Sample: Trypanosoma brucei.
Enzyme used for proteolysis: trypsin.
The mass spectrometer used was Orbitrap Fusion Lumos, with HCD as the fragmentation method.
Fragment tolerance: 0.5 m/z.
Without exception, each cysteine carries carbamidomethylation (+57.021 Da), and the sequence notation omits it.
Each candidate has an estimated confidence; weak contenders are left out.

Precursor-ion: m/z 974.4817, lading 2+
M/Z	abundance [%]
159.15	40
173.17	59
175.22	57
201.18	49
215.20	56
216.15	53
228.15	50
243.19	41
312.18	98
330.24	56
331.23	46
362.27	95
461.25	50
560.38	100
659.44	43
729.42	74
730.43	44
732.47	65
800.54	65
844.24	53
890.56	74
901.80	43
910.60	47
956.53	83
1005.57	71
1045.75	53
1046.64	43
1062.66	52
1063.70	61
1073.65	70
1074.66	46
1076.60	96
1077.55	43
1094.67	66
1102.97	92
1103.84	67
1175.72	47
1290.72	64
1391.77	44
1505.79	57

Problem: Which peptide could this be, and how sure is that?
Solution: ELSINTDVADSAGDVVSQK (very strong, 99%)

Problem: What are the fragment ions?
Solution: 215.20 -> a2; 243.19 -> b2; 312.18 -> b3-H2O; 330.24 -> b3; 362.27 -> y3; 461.25 -> y4; 560.38 -> y5; 732.47 -> y7; 890.56 -> y9; 1005.57 -> y10; 1076.60 -> y11; 1077.55 -> y11 isotope; 1175.72 -> y12; 1290.72 -> y13; 1391.77 -> y14; 1505.79 -> y15

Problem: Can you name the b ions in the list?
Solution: b2 and b3.

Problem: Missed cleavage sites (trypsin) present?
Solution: None present.

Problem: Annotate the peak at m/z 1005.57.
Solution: m/z: 1005.57 | Ion: y10 | Description: the last 10 residues (DSAGDVVSQK), charge 1+

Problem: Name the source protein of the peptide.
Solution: Uncharacterized protein (Tb05.45E22.590, Q57Z20), residues 302 to 320.